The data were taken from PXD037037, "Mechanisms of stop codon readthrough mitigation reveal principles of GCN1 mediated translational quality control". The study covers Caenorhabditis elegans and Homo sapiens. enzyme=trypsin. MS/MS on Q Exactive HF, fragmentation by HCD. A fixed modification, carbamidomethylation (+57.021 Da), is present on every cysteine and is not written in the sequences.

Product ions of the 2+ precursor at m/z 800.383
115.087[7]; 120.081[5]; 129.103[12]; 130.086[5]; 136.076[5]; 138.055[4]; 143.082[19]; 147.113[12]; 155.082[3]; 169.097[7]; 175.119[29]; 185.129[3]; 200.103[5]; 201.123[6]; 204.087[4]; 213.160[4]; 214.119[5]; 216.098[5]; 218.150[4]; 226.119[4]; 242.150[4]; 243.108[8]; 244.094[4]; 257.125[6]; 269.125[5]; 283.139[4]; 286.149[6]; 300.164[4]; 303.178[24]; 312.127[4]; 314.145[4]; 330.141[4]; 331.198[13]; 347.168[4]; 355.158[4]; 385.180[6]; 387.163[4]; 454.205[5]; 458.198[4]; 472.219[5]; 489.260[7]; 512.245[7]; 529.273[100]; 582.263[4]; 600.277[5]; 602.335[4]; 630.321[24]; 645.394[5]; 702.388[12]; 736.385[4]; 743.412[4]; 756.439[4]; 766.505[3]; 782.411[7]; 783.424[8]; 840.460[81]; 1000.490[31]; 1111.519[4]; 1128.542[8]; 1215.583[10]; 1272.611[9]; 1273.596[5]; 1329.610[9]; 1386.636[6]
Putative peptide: AAAGGGSQCPLTPEQR, almost certain
Mods: only the fixed ones
Formula: C64H106N22O24S
Calculated mass: 1598.7471 Da
Share of listed intensity explained: 69%
From protein: Probable holocytochrome-c-type synthase (cchl-1, P53703)
Species: Caenorhabditis elegans
Stretches of unproven order: P13-E14
Peak identities:
y1	175.119
y2	303.178
y4	529.273
y5	630.321
y6	743.412
y7	840.460
y8	1000.490
y9	1128.542
y10	1215.583
y11	1272.611
y12	1329.610
y13	1386.636
b2	143.082
b3	214.119
b6	385.180
b7	472.219
b8	600.277
y2-NH3	286.149
y4-NH3	512.245
y9-NH3	1111.519
b7-H2O	454.205
b8-H2O	582.263
a2	115.087
internal AAG	200.103
internal SQ	216.098
internal AGGG	243.108
internal AAGG	257.125
internal GGSQ	330.141